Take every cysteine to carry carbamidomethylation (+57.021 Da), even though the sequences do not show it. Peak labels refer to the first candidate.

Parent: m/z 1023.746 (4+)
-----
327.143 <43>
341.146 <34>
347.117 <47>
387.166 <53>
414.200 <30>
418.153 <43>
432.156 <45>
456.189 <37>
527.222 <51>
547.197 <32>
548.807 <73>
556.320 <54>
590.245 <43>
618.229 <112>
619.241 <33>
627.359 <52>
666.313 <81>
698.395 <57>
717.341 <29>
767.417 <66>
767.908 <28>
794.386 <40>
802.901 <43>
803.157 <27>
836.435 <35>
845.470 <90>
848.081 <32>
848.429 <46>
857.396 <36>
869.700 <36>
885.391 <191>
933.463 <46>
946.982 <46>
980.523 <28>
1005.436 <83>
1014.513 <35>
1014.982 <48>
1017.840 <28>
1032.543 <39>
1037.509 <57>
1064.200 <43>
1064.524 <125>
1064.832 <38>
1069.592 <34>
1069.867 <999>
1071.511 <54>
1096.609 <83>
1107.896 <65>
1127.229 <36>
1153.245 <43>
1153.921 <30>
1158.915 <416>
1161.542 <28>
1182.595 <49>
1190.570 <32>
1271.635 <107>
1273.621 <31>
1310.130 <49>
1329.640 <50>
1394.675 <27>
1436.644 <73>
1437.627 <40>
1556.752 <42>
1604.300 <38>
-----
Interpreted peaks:
ion	m/z
y_13^2	767.417
y_16^2	946.982
y_22^2	1271.635
y_27^3	1037.509
y_28^2	1604.300
y_28^3	1069.867
y_31^3	1158.915
y_32^3	1182.595
b_3	387.166
b_4	547.197
b_5	618.229
b_8	885.391
a_8	857.396
internal-WC	347.117
internal-WCA	418.153
internal-PPNLED	666.313
Peptide: AEWCAPGIPPNLEDPNMHGLPFDAALRPHQSEQLQR (60%)
Neutral mass: 4090.955 Da

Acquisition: Biological source: Myxococcus xanthus DK 1622. Conditions of this sample: strain: DK1622 background; material: cells. Cleaved with trypsin. The instrument in this experiment was Orbitrap Exploris 480; ions were fragmented by HCD.